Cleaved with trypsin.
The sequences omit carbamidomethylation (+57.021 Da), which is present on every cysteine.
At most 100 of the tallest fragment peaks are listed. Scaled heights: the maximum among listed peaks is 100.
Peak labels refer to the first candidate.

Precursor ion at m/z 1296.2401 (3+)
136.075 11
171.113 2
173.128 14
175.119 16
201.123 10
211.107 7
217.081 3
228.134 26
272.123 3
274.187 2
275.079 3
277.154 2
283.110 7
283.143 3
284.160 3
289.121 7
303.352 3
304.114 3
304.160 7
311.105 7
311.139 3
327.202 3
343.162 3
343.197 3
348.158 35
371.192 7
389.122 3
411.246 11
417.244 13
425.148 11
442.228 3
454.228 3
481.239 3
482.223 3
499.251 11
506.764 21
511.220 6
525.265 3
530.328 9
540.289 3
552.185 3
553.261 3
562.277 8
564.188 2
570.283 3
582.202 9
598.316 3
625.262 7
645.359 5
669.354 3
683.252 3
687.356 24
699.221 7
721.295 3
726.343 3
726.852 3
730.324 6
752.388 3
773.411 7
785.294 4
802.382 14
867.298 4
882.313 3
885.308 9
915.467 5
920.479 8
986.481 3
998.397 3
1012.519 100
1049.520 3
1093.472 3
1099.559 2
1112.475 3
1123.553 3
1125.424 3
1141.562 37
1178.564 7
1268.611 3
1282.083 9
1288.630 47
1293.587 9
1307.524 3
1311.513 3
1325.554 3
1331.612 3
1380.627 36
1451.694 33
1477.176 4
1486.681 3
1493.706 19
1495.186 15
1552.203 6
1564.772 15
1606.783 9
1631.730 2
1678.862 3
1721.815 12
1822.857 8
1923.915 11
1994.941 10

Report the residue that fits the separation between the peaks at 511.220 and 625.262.
The residue matching the gap of 114.042 is asparagine (N), residue mass 114.043.

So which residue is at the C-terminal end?
Arginine [R].

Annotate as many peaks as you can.
1012.519 (y(8)), 1288.630 (y(10)), 1141.562 (y(9)), 348.158 (b(3)), 1451.694 (y(11)), 687.356 (y(5)), 506.764 (y(8)++), 175.119 (y(1)), 1564.772 (y(12)), 802.382 (y(6)), 173.128 (a(2)), 411.246 (y(3)), 425.148 (int. M[+15.9949]YN), 136.075 (immonium Y), 201.123 (b(2)), 562.277 (y(9)-H2O++), 311.105 (int. M[+15.9949]Y), 625.262 (b(5)), 283.110 (int. M[+15.9949]Y-CO), 511.220 (b(4)), 915.467 (y(7)), 785.294 (b(6)), 389.122 (int. NCN), 1125.424 (b(9)), 552.185 (int. YNCN), 275.079 (int. NC), 726.852 (y(11)++ iso1), 540.289 (y(4)), 721.295 (b(6)-CH4SO), 283.143 (int. YF-CO), 1325.554 (b(11)), 553.261 (int. LYFE), 882.313 (b(7)-NH3), 1123.553 (y(9)-H2O), 304.114 (int. STD), 217.081 (int. TD), 726.343 (y(11)++), 284.160 (b(3)-CH4SO), 311.139 (int. YF), 274.187 (y(2)), 277.154 (int. LY), 1631.730 (y(27)++)

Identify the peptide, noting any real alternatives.
SIM[+15.9949]YNCNPETVSTDYDTSDILYFEPIDFEHVR, firm

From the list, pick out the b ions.
b2, b3, b4, b5, b6, b9 and b11.

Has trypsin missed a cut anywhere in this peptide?
Missed cleavages: none.

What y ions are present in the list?
y1, y2, y3, y4, y5, y6, y7, y8, y9, y10, y11, y12 and y27.

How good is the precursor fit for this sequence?
The calculated m/z equals 1296.2415; accordingly, the error equals -1.1 ppm.